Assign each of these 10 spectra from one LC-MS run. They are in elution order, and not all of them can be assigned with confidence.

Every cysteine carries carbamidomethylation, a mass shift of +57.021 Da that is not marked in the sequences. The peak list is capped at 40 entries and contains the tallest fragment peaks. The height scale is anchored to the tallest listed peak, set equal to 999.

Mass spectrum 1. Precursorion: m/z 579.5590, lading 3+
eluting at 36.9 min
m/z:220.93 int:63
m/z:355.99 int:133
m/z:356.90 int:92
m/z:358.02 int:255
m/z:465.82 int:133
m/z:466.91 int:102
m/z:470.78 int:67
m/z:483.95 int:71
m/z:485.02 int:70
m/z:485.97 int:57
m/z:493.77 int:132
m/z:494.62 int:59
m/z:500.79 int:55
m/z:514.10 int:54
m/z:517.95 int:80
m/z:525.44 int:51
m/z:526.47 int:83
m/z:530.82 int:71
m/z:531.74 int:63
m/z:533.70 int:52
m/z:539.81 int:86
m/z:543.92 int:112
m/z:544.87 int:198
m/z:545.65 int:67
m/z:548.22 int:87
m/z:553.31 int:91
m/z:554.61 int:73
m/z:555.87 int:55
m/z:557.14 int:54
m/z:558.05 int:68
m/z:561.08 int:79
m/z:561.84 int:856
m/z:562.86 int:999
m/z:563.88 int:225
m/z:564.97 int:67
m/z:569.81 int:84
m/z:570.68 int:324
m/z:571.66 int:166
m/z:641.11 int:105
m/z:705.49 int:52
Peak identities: nothing assigned
Best match: unassigned

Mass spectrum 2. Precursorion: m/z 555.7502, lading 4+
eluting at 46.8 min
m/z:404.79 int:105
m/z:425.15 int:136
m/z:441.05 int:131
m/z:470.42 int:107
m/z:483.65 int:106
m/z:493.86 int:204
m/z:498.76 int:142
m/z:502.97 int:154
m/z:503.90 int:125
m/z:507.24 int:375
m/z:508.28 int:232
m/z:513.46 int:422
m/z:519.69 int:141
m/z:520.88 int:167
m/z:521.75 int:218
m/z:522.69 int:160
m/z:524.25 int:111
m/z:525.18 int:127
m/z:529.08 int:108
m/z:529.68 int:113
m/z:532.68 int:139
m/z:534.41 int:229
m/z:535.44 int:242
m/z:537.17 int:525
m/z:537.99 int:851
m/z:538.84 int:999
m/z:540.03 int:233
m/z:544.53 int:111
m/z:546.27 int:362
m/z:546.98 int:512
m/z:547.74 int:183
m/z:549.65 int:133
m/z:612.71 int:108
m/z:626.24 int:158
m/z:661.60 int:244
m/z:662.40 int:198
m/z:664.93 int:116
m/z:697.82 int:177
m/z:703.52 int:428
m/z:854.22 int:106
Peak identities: nothing assigned
Best match: none found

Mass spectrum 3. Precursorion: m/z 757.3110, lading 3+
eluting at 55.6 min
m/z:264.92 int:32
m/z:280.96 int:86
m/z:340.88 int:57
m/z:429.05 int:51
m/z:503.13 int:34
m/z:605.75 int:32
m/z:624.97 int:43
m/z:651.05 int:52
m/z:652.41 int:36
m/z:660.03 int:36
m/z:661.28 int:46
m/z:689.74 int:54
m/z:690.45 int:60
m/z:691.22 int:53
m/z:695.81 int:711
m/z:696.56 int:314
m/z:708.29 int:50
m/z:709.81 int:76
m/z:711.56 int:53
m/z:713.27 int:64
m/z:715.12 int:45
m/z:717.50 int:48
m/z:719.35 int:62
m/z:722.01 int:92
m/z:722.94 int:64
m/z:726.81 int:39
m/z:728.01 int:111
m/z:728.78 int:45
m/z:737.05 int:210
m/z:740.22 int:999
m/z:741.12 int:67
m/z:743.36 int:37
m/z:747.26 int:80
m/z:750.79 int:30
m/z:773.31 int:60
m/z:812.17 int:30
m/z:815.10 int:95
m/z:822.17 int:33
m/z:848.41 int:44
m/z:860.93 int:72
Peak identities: nothing assigned
Best match: not identified

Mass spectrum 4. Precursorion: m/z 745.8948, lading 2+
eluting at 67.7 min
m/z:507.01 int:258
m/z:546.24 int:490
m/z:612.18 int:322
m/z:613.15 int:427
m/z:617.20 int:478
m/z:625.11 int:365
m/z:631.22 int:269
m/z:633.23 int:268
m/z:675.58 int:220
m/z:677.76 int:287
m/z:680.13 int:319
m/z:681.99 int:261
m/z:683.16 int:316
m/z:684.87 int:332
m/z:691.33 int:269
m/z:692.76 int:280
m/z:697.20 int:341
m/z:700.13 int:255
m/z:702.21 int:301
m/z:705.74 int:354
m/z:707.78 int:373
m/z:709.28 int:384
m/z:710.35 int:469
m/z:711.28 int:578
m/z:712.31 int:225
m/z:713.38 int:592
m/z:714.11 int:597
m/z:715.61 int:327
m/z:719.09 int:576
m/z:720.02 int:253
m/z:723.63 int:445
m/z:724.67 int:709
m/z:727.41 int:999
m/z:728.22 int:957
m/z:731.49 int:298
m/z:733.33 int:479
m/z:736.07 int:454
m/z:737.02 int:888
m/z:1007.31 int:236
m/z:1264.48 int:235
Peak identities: y5 at 546.24, y6 at 617.20, y9 at 1007.31, y11 at 1264.48, y11++ at 633.23, precursor-H2O++ at 737.02
Best match: LLEQYNLAGDNLK
Certainty: 0.45
Alternative assignments: none in contention

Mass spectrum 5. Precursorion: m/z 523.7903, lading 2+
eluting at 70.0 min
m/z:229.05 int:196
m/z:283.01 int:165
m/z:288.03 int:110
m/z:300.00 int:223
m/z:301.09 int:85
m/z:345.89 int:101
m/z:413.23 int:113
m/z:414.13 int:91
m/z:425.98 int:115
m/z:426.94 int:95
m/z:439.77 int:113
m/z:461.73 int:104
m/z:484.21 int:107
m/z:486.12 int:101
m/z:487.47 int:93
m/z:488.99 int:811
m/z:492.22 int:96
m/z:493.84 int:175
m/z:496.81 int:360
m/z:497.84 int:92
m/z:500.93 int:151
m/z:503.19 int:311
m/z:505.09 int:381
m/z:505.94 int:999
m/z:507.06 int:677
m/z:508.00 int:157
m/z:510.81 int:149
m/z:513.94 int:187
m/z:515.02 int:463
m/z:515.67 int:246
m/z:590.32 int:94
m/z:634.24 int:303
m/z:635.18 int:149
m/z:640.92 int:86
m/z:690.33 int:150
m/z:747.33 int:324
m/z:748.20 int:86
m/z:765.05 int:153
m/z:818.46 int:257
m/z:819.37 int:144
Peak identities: y2 at 288.03, y4 at 505.94, y5 at 634.24, y6 at 747.33, y7 at 818.46, b2 at 229.05, b3 at 300.00, b4 at 413.23, b3-NH3 at 283.01, precursor-H2O++ at 515.02, y5 iso1 at 635.18, y6 iso1 at 748.20, y7 iso1 at 819.37
Best match: NNAIQAFLR
Certainty: 0.75
Alternative assignments: none in contention

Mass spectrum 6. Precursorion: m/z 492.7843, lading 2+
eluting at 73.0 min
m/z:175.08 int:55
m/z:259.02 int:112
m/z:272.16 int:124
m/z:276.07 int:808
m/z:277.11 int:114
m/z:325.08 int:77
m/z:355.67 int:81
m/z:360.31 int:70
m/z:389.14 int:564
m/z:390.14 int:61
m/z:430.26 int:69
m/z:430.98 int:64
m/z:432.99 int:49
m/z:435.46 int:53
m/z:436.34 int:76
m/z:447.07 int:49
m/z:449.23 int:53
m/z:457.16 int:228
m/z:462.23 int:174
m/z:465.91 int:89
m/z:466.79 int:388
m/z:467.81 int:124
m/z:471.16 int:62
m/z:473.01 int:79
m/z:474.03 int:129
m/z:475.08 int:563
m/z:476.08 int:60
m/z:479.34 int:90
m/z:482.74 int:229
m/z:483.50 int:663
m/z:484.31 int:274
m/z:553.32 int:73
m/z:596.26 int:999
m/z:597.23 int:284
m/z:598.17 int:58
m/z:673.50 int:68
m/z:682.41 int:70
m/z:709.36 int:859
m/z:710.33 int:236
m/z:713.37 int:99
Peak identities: y1 at 175.08, y2 at 272.16, y5 at 596.26, y6 at 709.36, y6++ at 355.67, b2 at 276.07, b3 at 389.14, b6 at 713.37, b2-NH3 at 259.02, precursor-H2O++ at 483.50, b3 iso1 at 390.14, y5 iso1 at 597.23, y6 iso1 at 710.33
Best match: FQLPNLPR
Certainty: 0.55
Alternative assignments: none in contention

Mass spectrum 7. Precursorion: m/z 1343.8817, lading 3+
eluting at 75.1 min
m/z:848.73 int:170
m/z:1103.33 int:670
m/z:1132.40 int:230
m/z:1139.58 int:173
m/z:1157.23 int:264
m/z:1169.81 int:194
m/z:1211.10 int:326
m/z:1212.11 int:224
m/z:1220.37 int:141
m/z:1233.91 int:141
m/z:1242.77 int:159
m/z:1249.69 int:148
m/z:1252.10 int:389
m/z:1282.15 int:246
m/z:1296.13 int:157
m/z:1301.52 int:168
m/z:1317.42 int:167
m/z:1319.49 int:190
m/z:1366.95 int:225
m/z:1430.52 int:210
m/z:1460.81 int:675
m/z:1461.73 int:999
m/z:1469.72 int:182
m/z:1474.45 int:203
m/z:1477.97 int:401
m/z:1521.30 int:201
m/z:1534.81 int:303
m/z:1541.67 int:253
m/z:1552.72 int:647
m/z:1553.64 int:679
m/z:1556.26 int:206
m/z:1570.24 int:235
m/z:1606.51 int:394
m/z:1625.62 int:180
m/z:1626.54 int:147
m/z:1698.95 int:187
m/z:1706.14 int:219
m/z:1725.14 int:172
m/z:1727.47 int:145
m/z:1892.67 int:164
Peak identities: nothing assigned
Best match: no reliable match

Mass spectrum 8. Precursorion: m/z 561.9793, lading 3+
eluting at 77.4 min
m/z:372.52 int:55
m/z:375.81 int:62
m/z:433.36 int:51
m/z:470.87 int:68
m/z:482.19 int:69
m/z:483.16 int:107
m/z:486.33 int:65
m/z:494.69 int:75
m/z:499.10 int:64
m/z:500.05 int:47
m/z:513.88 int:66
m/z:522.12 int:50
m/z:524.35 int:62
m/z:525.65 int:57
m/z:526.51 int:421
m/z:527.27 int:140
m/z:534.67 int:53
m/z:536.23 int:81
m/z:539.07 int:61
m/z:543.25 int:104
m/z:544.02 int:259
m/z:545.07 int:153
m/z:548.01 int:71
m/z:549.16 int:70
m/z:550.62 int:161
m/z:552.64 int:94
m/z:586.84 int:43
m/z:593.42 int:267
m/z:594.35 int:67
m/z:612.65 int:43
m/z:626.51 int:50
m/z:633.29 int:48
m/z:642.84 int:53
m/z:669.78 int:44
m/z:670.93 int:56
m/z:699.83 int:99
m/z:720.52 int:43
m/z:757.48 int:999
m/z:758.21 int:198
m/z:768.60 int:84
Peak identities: nothing assigned
Best match: not identified

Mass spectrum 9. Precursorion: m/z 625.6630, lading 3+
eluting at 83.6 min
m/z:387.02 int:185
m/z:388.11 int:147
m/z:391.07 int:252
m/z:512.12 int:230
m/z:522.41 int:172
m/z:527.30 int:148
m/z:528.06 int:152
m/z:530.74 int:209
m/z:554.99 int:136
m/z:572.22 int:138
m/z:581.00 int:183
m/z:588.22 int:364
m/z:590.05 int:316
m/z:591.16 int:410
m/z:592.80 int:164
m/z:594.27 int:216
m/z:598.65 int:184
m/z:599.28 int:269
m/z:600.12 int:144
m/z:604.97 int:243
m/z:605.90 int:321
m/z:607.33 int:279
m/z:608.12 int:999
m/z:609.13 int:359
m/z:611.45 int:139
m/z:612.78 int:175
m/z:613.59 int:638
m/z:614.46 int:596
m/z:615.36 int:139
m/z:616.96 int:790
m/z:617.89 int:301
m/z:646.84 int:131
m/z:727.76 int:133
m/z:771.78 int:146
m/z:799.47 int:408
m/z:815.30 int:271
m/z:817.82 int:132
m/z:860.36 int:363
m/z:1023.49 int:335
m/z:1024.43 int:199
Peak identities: y5 at 588.22, y11++ at 607.33, y14++ at 799.47, b9++ at 530.74
Best match: YNTFHLGNLNLDNLVK
Certainty: 0.40
Alternative assignments: none in contention

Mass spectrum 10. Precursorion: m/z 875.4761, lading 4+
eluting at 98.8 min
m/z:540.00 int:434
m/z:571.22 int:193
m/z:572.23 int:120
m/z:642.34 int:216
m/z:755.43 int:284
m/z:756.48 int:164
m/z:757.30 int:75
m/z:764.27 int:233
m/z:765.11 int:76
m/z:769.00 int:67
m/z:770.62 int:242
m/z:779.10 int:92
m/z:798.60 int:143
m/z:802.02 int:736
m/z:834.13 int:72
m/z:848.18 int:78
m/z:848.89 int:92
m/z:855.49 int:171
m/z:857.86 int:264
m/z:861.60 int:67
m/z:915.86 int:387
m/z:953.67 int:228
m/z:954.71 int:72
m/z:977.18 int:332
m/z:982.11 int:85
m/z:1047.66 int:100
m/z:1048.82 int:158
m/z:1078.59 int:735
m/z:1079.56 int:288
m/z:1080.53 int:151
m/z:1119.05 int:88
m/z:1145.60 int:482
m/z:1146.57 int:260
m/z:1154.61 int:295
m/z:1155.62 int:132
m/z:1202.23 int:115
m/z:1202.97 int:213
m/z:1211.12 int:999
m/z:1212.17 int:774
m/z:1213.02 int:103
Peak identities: y5 at 571.22, y6 at 642.34, y7 at 755.43, y10 at 1078.59, y10++ at 540.00, b17++ at 953.67, b21++ at 1154.61, b22++ at 1211.12, b25+++ at 915.86, b27+++ at 977.18, b21-H2O++ at 1145.60, b22-H2O++ at 1202.23, y7 iso1 at 756.48, y10 iso1 at 1079.56
Best match: IRCEAEGSQLIVPHSLDEADSIPLLIAPILTK
Certainty: 0.90
Alternative assignments: none in contention

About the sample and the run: organism=Pieris rapae rapae. Sample details: health: wild-caught adult male. The digesting enzyme was trypsin. These are CID spectra acquired on Orbitrap Fusion Lumos. Fragment masses are of low resolution, good to about 0.5 m/z.